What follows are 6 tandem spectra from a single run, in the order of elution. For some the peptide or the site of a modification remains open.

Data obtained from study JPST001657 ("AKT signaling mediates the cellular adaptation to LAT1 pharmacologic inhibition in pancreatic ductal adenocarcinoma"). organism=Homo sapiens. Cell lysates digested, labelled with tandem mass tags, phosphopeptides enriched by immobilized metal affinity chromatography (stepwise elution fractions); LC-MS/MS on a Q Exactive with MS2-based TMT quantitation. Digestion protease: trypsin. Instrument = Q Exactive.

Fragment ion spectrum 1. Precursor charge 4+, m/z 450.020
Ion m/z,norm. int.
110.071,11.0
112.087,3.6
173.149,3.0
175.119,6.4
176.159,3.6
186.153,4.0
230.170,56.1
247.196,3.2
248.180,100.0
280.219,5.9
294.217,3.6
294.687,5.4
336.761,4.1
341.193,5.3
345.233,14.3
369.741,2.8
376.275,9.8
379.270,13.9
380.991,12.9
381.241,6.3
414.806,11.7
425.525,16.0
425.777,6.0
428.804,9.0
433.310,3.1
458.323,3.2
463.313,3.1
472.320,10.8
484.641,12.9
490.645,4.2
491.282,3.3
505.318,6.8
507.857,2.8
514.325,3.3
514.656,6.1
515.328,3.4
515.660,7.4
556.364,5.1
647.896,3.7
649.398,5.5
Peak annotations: 175.119 (y1+) | 294.217 (b1++) | 379.270 (b3++) | 428.804 (b4++) | 472.320 (b5++) | 463.313 (b5-H2O++) | 556.364 (b7-H3PO4++) | 112.087 (immonium R-NH3) | 230.170 (intact tag)
Candidate: (+229.16)-K(+229.16)LGVSVS(+79.97)PSRAR picked at isotope +2 (prob. 0.30); else (+229.16)-K(+229.16)LGVSVSPS(+79.97)RAR picked at isotope +2 (prob. 0.10); else (+229.16)-K(+229.16)LGVS(+79.97)VSPSRAR picked at isotope +2 (prob. 0.05)
Too few site-determining ions to place the modification firmly.

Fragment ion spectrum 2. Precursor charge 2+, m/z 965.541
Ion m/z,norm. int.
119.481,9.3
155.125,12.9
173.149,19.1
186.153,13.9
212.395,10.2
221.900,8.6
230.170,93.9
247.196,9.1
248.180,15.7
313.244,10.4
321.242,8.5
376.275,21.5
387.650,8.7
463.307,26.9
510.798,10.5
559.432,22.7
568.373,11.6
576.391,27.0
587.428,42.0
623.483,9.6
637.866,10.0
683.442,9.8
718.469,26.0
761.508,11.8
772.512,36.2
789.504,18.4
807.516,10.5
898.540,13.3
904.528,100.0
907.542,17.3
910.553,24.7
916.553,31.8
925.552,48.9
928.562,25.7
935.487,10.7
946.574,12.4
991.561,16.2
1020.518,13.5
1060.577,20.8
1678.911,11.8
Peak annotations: 376.275 (y1+) | 463.307 (y2+) | 576.391 (y3+) | 772.512 (y5+) | 587.428 (b1+) | 718.469 (b2+) | 789.504 (b3+) | 904.528 (b4+) | 928.562 (y7-H3PO4+) | 1060.577 (b6-H3PO4+) | 559.432 (a1+) | 761.508 (a3+) | 916.553 (parent-H3PO4++) | 230.170 (intact tag)
Candidate: (+229.16)-K(+229.16)MAN(+0.98)S(+79.97)SPVLSK(+229.16) (prob. 0.85)
Explained intensity: 59% | Order not fixed by the main ion series: S5-S6, P7-V8

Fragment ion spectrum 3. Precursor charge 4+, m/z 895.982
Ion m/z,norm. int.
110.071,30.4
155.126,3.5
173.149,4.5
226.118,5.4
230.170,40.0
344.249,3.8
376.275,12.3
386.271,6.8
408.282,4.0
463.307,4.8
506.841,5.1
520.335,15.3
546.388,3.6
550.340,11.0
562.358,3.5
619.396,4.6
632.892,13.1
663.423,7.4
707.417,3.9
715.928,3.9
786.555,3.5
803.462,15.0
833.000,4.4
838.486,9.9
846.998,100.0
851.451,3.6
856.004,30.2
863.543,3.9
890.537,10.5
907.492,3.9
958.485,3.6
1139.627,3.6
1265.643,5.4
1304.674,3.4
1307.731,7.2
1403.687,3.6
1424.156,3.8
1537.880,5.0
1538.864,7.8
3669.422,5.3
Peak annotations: 376.275 (y1+) | 463.307 (y2+) | 550.340 (y3+) | 663.423 (y4+) | 907.492 (y6+) | 1265.643 (y9+) | 520.335 (b5++) | 632.892 (b7++) | 715.928 (b9-H3PO4++) | 786.555 (a3+) | 110.071 (immonium H) | 230.170 (intact tag)
Candidate: (+229.16)-LNK(+229.16)PQPQPS(+79.97)PLLSTHHTQEEDISSK(+229.16) picked at isotope +2 (prob. 0.85)
Explained intensity: 36% | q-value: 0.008 | Order not fixed by the main ion series: L1-Q5, P6-Q7, P8-H16, T17-E19, E20-D21

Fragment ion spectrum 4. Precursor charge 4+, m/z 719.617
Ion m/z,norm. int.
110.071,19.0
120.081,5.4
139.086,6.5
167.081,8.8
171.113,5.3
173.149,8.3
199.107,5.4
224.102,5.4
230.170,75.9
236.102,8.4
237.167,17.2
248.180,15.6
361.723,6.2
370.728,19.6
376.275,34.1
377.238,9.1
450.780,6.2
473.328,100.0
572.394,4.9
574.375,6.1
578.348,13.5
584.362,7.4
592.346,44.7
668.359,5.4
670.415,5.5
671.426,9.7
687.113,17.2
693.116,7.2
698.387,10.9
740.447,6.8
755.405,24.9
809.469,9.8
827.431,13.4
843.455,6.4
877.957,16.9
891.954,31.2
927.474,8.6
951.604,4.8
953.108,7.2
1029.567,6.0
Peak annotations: 376.275 (y1+) | 473.328 (y2+) | 237.167 (y2++) | 574.375 (y3+) | 671.426 (y4+) | 377.238 (b1+) | 668.359 (b4+) | 592.346 (b7++) | 698.387 (b9++) | 827.431 (b12++) | 891.954 (b13++) | 927.474 (b14++) | 740.447 (y5-H2O+) | 370.728 (y5-H2O++) | 171.113 (internal PT-CO) | 199.107 (internal PT) | 120.081 (immonium F) | 230.170 (intact tag)
Candidate: (+229.16)-FSGFSAK(+229.16)PN(+0.98)NSGEAPS(+79.97)SPTPK(+229.16) (prob. 0.75); else (+229.16)-FSGFSAK(+229.16)PNN(+0.98)SGEAPS(+79.97)SPTPK(+229.16) (prob. 0.15)

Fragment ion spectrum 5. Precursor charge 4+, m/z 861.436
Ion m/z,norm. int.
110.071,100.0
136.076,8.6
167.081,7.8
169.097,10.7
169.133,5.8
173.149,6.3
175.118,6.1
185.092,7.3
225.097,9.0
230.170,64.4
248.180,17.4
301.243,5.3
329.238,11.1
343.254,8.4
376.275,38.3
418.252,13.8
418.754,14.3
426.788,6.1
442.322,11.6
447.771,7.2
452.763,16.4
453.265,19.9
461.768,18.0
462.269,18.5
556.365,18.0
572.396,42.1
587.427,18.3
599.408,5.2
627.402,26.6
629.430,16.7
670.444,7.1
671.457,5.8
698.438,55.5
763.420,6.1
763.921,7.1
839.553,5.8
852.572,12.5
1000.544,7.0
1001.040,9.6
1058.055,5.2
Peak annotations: 376.275 (y1+) | 629.430 (y3+) | 329.238 (b1+) | 442.322 (b2+) | 556.365 (b3+) | 627.402 (b4+) | 698.438 (b5+) | 418.252 (b6++) | 461.768 (b7++) | 452.763 (b7-H2O++) | 301.243 (a1+) | 599.408 (a4+) | 670.444 (a5+) | 225.097 (internal HS) | 110.071 (immonium H) | 136.076 (immonium Y) | 230.170 (intact tag) | 418.754 (b6++ isotope) | 462.269 (b7++ isotope)
Candidate: (+229.16)-VINAAHSFY(+79.97)N(+0.98)GTTTLPISDEDRTPRK(+229.16) (prob. 0.40); else (+229.16)-VINAAHSFYNGTTTLPISDEDRT(+79.97)PRK(+229.16) picked at isotope +1 (prob. 0.15); else (+229.16)-VINAAHS(+79.97)FYNGTTTLPISDEDRTPRK(+229.16) picked at isotope +1 (prob. 0.10); else (+229.16)-VINAAHSFYNGTTTLPIS(+79.97)DEDRTPRK(+229.16) picked at isotope +1 (prob. 0.05)

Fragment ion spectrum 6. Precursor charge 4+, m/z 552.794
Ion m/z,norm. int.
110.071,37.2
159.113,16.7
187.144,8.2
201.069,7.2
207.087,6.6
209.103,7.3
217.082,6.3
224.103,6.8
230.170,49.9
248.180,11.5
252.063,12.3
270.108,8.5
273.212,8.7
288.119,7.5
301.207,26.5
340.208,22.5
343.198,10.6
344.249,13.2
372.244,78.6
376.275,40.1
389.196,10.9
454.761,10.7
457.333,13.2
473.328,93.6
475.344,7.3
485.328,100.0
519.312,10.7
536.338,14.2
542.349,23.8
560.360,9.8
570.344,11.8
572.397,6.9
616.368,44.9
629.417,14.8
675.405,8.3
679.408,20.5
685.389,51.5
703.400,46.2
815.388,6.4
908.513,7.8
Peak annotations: 376.275 (y1+) | 473.328 (y2+) | 389.196 (y4++) | 301.207 (b1+) | 372.244 (b2+) | 485.328 (b3+) | 616.368 (b4+) | 703.400 (b5+) | 542.349 (y3-H3PO4+) | 679.408 (y4-H3PO4+) | 340.208 (y4-H3PO4++) | 908.513 (y7-H3PO4+) | 454.761 (y7-H3PO4++) | 685.389 (b5-H2O+) | 273.212 (a1+) | 344.249 (a2+) | 457.333 (a3+) | 675.405 (a5+) | 209.103 (internal AH) | 217.082 (internal DT) | 270.108 (internal ADT-H2O) | 288.119 (internal ADT) | 343.198 (internal LGTA) | 110.071 (immonium H) | 230.170 (intact tag)
Candidate: (+229.16)-AALMSVADTLGTAHS(+79.97)PK(+229.16) (prob. 0.99)
Explained intensity: 83% | Order not fixed by the main ion series: V6-A13, H14-S15